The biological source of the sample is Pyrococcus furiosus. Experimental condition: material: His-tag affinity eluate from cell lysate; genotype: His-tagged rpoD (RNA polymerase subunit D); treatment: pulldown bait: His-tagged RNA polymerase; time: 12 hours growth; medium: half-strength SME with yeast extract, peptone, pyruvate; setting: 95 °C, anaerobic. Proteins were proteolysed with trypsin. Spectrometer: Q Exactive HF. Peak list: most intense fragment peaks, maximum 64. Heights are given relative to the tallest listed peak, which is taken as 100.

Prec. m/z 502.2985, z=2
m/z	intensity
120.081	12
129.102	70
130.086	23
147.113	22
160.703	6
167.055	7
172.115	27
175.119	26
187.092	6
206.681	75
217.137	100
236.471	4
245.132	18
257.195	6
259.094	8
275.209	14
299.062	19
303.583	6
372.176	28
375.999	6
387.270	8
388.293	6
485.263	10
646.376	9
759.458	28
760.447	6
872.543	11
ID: MLLEELKK
Chance of being right: 0.99
Modifications: none
Molecular formula: C45H82N10O13S
Theoretical neutral mass: 1002.5784 Da
Matched intensity: 63%
Bonds covered: 6 of 7
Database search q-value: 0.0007
From protein: Uncharacterized HTH-type transcriptional regulator PF0250 (PF0250, Q8U445)
Location: 11-18
Observed mass: 1002.582 Da
Assigned peaks:
y1-18 129.10
y1-17 130.09
y1 147.11
a2 217.14
b2 245.13
y2-18 257.20
int(EE) 259.09
y2 275.21
int(LEE) 372.18
y3 388.29
int(LLEE) 485.26
y5 646.38
y6 759.46
y7 872.54